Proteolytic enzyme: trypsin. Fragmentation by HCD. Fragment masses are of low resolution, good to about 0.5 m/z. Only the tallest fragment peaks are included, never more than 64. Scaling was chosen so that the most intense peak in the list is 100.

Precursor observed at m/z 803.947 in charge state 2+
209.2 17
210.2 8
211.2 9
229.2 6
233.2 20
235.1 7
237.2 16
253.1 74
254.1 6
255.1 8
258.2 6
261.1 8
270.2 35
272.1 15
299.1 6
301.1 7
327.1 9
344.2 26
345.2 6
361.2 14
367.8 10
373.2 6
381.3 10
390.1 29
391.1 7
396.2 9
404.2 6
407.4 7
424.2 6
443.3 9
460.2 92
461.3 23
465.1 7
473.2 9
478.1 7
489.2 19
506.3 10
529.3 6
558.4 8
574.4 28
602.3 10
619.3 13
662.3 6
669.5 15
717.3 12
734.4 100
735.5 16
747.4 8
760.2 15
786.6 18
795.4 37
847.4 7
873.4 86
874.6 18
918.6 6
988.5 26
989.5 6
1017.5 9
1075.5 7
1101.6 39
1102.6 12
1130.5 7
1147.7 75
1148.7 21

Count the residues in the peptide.
Its length is 13 residues.

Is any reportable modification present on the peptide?
No, none.

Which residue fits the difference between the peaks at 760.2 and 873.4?
Spacing 113.2 -> leucine or isoleucine (L/I), residue mass 113.1.

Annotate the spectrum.
253.1 (b(2)-NH3) | 270.2 (b(2)) | 344.2 (y(2)-NH3) | 361.2 (y(2)) | 367.8 (b(6)++) | 407.4 (b(3)) | 424.2 (b(7)++) | 443.3 (y(3)-NH3) | 460.2 (y(3)) | 461.3 (y(3) isotope) | 489.2 (b(4)-NH3) | 506.3 (b(4)) | 558.4 (y(4)-NH3) | 574.4 (b(10)++) | 602.3 (b(5)-NH3) | 619.3 (b(5)) | 669.5 (y(11)++) | 734.4 (b(6)) | 735.5 (b(6) isotope) | 747.4 (y(12)++) | 760.2 (y(6)) | 795.4 (p-H2O++) | 847.4 (b(7)) | 873.4 (y(7)) | 874.6 (y(7) isotope) | 918.6 (b(8)) | 988.5 (y(8)) | 989.5 (y(8) isotope) | 1101.6 (y(9)) | 1102.6 (y(9) isotope) | 1130.5 (b(10)-NH3) | 1147.7 (b(10)) | 1148.7 (b(10) isotope)

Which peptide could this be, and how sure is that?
{"LRHVIDIANDVWR": 0.99}

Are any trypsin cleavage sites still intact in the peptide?
Number missed: 1, directly after R2.

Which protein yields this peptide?
Uncharacterized protein YxjH (yxjH, P42319), residues 365 to 377.

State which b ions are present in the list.
b2, b3, b4, b5, b6, b7, b8 and b10.

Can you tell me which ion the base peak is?
What appears at m/z 734.4 is b(6), namely the first 6 residues (LRHVID), charge 1+.